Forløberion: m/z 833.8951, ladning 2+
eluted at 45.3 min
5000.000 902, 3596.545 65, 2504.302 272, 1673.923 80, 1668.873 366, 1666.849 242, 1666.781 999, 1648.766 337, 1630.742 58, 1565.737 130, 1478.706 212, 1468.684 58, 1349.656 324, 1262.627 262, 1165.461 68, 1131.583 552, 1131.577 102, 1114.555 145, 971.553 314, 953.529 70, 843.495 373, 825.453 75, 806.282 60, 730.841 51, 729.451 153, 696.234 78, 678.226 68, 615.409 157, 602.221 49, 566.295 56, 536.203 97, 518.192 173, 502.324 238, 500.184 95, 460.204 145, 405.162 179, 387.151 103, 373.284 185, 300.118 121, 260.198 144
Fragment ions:
1666.781  precursor
1131.583  y9
843.495  y7
1349.656  y11
971.553  y8
1262.627  y10
502.324  y4
1478.706  y12
373.284  y3
405.162  b4
518.192  b5-18
615.409  y5
729.451  y6
1114.555  y9-17
260.198  y2
1565.737  y13
300.118  b3-18
387.151  b4-18
536.203  b5
696.234  b6
1165.461  b10
678.226  b6-18
806.282  b7-18
566.295  y9^2
ID: TSESMC[Carbamidomethyl]QNNLEILK
Confidence: confident
Close rivals: none
PTMs: carbamidomethylation on C6
Formula: C67H115N19O26S2
Theoretical neutral mass: 1665.7702 Da
Matched intensity: 64%
Neutral mass: 1665.776 Da
Residues the ladder does not order: L13-K14

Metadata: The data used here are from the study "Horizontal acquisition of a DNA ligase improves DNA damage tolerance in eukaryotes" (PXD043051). The specimen is from Adineta vaga. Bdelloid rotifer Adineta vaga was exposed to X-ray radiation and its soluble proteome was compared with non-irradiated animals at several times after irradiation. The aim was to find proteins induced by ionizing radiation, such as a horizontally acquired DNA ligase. Conditions of this sample: material: whole animal soluble protein extract. Protease: trypsin. The instrument in this experiment was timsTOF Pro.